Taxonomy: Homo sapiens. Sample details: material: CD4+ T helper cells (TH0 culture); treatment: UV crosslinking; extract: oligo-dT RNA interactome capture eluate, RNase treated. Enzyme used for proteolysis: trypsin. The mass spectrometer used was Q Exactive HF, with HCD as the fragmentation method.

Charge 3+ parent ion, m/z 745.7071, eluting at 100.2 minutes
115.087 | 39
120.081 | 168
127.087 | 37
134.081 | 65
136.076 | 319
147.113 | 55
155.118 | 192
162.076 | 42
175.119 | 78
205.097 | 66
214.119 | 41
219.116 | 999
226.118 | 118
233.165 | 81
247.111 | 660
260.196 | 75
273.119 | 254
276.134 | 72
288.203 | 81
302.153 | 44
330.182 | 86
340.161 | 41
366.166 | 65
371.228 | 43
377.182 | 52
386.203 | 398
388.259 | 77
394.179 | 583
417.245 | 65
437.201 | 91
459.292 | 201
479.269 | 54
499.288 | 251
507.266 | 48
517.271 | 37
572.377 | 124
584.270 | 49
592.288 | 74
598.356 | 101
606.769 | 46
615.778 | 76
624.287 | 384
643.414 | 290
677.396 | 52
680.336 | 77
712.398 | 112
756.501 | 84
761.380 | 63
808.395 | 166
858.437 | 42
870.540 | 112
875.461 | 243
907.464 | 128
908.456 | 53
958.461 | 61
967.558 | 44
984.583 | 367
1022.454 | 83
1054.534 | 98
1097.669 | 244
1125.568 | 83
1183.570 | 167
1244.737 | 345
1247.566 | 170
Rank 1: (cam)-TNLIVNYLPQNM(ox)TQDELR (0.70); or another sequence or form (0.30)
Observed mass: 2234.099 Da
What each peak is:
175.119	y1
288.203	y2
417.245	y3
761.380	y6
1022.454	y8
1247.566	y10
624.287	y10^2
273.119	b2
386.203	b3
499.288	b4
598.356	b5
712.398	b6
875.461	b7
958.461	y8-CH4SO
1183.570	y10-CH4SO
592.288	y10-CH4SO^2
615.778	y10-NH3^2
858.437	b7-NH3
340.161	int. PQN
377.182	int. VNY
136.076	imm Y